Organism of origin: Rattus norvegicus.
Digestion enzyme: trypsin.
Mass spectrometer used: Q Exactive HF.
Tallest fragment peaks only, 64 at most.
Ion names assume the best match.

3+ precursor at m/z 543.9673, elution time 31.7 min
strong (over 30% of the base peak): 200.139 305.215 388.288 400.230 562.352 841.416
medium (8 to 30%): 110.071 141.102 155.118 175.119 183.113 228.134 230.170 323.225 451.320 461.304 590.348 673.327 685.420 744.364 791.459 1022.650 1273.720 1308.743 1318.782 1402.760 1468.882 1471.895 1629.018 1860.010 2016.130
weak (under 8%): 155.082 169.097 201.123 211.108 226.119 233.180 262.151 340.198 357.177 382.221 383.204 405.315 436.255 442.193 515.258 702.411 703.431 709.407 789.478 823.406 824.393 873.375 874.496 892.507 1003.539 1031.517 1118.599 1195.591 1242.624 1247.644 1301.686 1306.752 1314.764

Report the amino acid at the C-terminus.
R, that is, arginine.

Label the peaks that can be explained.
y1 +R (175.119), y4 +PAG (400.230), y5 +D (515.258), y7 +GT (673.327), y8 +A (744.364), y9 +P (841.416), y10 +K[+304.2071] (1273.720), y11 +E (1402.760), b2 +NI (228.134), b3 +E (357.177), b4 +K[+304.2071] (789.478), y4-18 (382.221), y4-17 (383.204), y9-18 (823.406), y9-17 (824.393), b2-17 (211.108), a2 (200.139), PA-28 internal (141.102), PA internal (169.097), PAG internal (226.119), PAGTD internal (442.193), EK[+304.2071] internal (562.352), tag ion (305.215)

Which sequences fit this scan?
1) NIEK[+304.2071]PAGTDPAGR (confidence 0.99)